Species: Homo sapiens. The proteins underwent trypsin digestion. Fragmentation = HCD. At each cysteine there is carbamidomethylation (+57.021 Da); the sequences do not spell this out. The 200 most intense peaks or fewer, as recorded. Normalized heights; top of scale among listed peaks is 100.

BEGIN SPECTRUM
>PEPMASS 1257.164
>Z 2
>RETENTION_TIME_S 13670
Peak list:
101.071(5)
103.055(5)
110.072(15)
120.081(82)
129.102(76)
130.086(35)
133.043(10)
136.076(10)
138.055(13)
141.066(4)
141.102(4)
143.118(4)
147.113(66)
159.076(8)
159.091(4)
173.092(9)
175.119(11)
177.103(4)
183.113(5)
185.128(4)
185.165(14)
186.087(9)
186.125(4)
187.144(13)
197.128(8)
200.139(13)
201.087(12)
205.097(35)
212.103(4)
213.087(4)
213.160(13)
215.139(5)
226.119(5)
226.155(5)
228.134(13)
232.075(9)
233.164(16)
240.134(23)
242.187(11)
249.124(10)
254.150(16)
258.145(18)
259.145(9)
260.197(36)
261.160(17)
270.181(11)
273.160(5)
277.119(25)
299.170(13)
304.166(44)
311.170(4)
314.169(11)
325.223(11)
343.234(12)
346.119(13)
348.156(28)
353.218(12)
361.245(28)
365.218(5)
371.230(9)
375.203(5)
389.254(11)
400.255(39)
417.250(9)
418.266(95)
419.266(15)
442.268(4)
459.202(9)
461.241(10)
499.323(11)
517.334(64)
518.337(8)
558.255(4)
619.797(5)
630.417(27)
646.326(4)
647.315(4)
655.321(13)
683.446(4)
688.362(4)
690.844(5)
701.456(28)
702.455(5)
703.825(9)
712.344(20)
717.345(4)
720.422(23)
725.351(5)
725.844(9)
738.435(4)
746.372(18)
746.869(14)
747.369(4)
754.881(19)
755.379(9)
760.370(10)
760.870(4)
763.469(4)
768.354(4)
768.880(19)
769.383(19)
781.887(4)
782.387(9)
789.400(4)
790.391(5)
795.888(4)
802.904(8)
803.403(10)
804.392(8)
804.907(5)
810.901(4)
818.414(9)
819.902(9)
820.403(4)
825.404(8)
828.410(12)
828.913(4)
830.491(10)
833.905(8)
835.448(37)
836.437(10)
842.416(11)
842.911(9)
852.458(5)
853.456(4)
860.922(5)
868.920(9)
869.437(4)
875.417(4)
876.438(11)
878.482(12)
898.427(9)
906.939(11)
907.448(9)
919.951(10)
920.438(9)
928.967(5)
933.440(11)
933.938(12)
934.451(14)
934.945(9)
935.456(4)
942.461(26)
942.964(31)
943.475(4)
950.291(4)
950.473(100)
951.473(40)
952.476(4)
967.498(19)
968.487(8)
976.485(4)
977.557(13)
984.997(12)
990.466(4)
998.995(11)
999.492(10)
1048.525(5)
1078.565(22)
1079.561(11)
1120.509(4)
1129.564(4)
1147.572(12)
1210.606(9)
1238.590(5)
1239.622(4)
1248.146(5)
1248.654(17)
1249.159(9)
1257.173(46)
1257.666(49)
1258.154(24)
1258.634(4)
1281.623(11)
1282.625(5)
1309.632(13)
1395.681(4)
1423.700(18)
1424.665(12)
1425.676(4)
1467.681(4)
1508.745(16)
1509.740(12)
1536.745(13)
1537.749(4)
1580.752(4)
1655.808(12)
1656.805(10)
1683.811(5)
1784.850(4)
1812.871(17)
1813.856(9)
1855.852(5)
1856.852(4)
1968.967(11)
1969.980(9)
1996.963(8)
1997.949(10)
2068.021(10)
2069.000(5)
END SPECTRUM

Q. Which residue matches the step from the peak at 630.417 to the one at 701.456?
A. They sit 71.039 apart, and that matches alanine (A) (residue mass 71.037).

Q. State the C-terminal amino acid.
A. That is lysine (K).

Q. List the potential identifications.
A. FGVLFRDDKCANLFEALVGTLK
Certainty: confident

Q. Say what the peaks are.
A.
* 950.47 = b8
* 418.27 = y4
* 120.08 = Imm-F
* 129.10 = y1-H2O
* 147.11 = y1
* 517.33 = y5
* 304.17 = b3
* 951.47 = b8 13C
* 400.26 = y4-H2O
* 835.45 = b7
* 260.20 = y2
* 205.10 = b2
* 130.09 = y1-NH3
* 942.96 = b16^2 13C
* 361.25 = y3
* 701.46 = y7
* 348.16 = int. FEA
* 630.42 = y6
* 942.46 = b16^2
* 277.12 = int. FE
* 720.42 = b6
* 240.13 = int. VGT-H2O
* 1078.57 = b9
* 712.34 = b12^2
* 768.88 = b13^2
* 769.38 = b13^2 13C
* 258.15 = int. VGT
* 261.16 = int. LF
* 1812.87 = b15
* 1248.65 = precursor-NH3^2
* 233.16 = int. LF-CO
* 419.27 = y4 13C
* 185.17 = int. VL-CO
* 187.14 = int. TL-CO
* 213.16 = int. VL
* 977.56 = y9
* 228.13 = int. NL
* 299.17 = int. ANL
* 1309.63 = b11
* 655.32 = b11^2
* 346.12 = int. CAN
* 200.14 = int. NL-CO
* 343.23 = y3-H2O
* 201.09 = int. EA
* 933.44 = b8-NH3
* 242.19 = y2-H2O
* 999.00 = b17^2
* 906.94 = b15^2
* 1079.56 = b9 13C
* 842.42 = b14^2
* 314.17 = int. EAL
* 270.18 = int. GVL
* 499.32 = y5-H2O
* 389.25 = a4
* 830.49 = y8
* 461.24 = int. LFEA
* 249.12 = int. FE-CO
* 133.04 = Imm-C(cam)
* 760.37 = b13-NH3^2
* 999.49 = b17^2 13C
* 232.08 = int. CA
* 186.09 = int. AN
* 907.45 = b15^2 13C
* 703.83 = b12-NH3^2
* 818.41 = b7-NH3
* 417.25 = b4
* 459.20 = int. CANL
* 842.91 = b14^2 13C
* 898.43 = b15-NH3^2
* 1249.16 = precursor-NH3^2 13C
* 1210.61 = a10
* 371.23 = int. LVGT
* 173.09 = int. EA-CO
* 833.91 = b14-NH3^2
* 518.34 = y5 13C
* 159.08 = int. GT
* 197.13 = int. TL-H2O
* 215.14 = int. TL
* 375.20 = int. NLF
* 1048.53 = b18^2
* 1248.15 = precursor-H2O^2
* 702.46 = y7 13C
* 1238.59 = b10
* 185.13 = int. AL
* 952.48 = b8 13C2
* 177.10 = a2
* 141.07 = int. GT-H2O
* 683.45 = y7-H2O
* 760.87 = b13-NH3^2 13C

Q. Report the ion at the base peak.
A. Ion b8 is the peak at m/z 950.473: the first 8 residues (FGVLFRDD), charge 1+.